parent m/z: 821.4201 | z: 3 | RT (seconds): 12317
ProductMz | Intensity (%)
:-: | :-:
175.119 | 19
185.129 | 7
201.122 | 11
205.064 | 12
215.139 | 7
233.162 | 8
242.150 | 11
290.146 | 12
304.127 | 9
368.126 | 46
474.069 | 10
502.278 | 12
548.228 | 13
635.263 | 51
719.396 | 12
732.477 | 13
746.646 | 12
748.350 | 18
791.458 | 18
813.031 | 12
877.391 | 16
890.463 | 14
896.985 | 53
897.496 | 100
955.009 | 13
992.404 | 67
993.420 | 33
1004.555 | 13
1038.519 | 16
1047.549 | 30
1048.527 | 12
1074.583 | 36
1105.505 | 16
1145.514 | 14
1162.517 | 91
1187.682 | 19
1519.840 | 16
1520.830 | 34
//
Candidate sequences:
#1 YKELQDIIAILGLDELSEEDR, probability 45%
#2 YKELQDIIAILGIDELSEEDR, probability 45%
I/L variants: identical fragment masses.
Peak labels, taking the likeliest candidate:
y1	175.119
int(IA)	185.129
int(LS)	201.122
int(LQ)	242.150
y2	290.146
b8 2+	502.278
y4	548.228
y5	635.263
y6	748.350
y7	877.391
b7	890.463
y8	992.404
b9	1074.583
y9	1105.505
y10-NH3	1145.514
y10	1162.517
b10	1187.682

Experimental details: Recorded for this sample: organism: marine phytoplankton community (marine metagenome); material: seawater particulate biomass on GFF filter; setting: coastal Antarctic surface ocean, shipboard incubation; treatment: iron + zinc. The digest was prepared with trypsin. Acquisition was done on Orbitrap Fusion.